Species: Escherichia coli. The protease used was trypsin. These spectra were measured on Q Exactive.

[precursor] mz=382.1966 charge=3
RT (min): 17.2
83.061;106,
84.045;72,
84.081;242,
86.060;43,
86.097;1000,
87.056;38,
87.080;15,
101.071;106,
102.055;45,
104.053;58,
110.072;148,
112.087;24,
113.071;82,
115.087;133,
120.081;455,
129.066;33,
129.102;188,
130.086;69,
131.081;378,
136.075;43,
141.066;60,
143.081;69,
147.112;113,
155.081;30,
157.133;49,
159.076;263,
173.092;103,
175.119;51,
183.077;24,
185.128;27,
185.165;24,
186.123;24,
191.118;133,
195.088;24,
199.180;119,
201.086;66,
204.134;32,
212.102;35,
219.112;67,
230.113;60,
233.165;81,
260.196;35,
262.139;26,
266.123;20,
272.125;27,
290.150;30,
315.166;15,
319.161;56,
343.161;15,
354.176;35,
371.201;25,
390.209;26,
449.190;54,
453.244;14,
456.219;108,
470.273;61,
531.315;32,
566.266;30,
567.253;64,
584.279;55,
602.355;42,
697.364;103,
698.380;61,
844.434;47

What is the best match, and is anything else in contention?
ASAAFIQHGDK (99%)

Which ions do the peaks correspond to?
147.112 (y(1)); 262.139 (y(2)); 319.161 (y(3)); 456.219 (y(4)); 584.279 (y(5)); 697.364 (y(6)); 844.434 (y(7)); 159.076 (b(2)); 230.113 (b(3)); 129.102 (y(1)-H2O); 130.086 (y(1)-NH3); 566.266 (y(5)-H2O); 567.253 (y(5)-NH3); 141.066 (b(2)-H2O); 212.102 (b(3)-H2O); 131.081 (a(2)); 115.087 (internal-AA-CO); 143.081 (internal-AA); 191.118 (internal-AF-CO); 195.088 (internal-HG); 219.112 (internal-AF); 266.123 (internal-QH); 290.150 (internal-AAF); 84.045 (Imm-Q-NH3); 84.081 (Imm-K-NH3); 86.097 (Imm-L/I); 101.071 (Imm-Q); 110.072 (Imm-H); 120.081 (Imm-F)

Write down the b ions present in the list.
b2 and b3.

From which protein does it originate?
Purine nucleoside phosphorylase YfiH (yfiH, P33644), residues 179 to 189.

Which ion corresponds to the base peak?
m/z 86.097 is assigned as Imm-L/I, that is, the immonium ion of leucine or isoleucine.

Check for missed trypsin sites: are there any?
The peptide contains none.